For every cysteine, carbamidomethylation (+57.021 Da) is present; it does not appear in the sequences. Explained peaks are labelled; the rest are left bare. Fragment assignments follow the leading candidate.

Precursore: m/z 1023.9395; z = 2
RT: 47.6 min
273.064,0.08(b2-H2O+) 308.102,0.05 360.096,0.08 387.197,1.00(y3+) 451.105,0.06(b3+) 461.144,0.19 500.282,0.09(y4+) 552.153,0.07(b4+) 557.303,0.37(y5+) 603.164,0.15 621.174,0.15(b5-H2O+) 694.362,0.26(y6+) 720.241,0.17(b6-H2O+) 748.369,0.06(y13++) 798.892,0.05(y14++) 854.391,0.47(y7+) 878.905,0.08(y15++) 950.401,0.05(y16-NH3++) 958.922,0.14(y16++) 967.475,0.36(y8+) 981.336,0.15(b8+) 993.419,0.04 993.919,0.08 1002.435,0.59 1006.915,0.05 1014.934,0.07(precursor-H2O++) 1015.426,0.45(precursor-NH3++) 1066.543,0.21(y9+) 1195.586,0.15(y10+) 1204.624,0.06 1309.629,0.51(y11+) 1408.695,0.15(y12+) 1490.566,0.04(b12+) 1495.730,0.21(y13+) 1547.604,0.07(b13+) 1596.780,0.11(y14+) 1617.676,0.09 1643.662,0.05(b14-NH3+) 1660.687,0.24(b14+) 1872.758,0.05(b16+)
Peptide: [Carbamyl]-SCCTSVNEVICHGIPDR, 99%
Modifications: carbamylation on the N-terminus | Elemental formula: C80H131N27O30S3 | Theoretical neutral mass: 2045.8717 Da | Precursor error: -3.6 ppm | Matched intensity: 81% | Cleavages seen: 15 of 16 | Protein's organism: Homo sapiens | Order taken from the database: P15-D16

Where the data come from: The sample was obtained from Homo sapiens. Conditions of this sample: strain: BT-474; material: cultured breast cancer cells; extract: full proteome, hydrophilic strong anion exchange fractionation; fraction: 8. Protein digestion was performed with trypsin. Fragmented using HCD.